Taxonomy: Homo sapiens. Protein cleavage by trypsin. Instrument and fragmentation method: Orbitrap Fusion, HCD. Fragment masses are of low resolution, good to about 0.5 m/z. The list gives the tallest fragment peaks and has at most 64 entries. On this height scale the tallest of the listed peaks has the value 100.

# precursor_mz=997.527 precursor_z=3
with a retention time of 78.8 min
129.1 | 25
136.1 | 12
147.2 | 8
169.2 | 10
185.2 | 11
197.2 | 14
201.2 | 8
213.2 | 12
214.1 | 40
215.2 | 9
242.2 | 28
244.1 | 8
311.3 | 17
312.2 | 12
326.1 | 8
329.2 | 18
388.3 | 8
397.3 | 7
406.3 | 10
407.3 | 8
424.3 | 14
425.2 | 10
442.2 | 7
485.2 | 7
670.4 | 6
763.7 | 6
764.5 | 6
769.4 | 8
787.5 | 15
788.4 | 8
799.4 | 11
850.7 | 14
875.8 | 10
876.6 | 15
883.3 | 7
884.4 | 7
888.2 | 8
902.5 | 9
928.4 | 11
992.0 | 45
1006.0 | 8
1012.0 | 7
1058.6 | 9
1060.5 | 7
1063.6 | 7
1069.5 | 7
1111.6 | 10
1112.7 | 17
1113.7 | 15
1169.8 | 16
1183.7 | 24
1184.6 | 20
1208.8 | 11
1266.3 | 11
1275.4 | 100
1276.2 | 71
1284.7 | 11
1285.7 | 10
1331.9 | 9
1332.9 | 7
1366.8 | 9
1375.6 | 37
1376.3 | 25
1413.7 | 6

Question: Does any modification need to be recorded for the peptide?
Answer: No modification to report.

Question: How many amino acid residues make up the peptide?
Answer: 27 residues.

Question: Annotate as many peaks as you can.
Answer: 147.2 [y1] | 388.3 [y3] | 902.5 [y8] | 1183.7 [y11] | 1284.7 [y12] | 763.7 [y14^2] | 875.8 [y16^2] | 670.4 [y18^3] | 1112.7 [y20^2] | 1275.4 [y23^2] | 850.7 [y23^3] | 1331.9 [y24^2] | 888.2 [y24^3] | 1375.6 [y25^2] | 242.2 [b2] | 329.2 [b3] | 1111.6 [b10] | 129.1 [y1-18] | 884.4 [y8-18] | 311.3 [b3-18] | 424.3 [b4-18] | 1413.7 [b26-18^2] | 214.1 [a2] | 992.0 [prec-18^3] | 1184.6 [y11 isotope] | 1285.7 [y12 isotope]

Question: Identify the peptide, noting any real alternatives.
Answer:
1. QISLPDLSQEEPQLKTPALANEEALQK (confidence 98%)

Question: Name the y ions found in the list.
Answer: y1, y3, y8, y11, y12, y14, y16, y18, y20, y23, y24 and y25.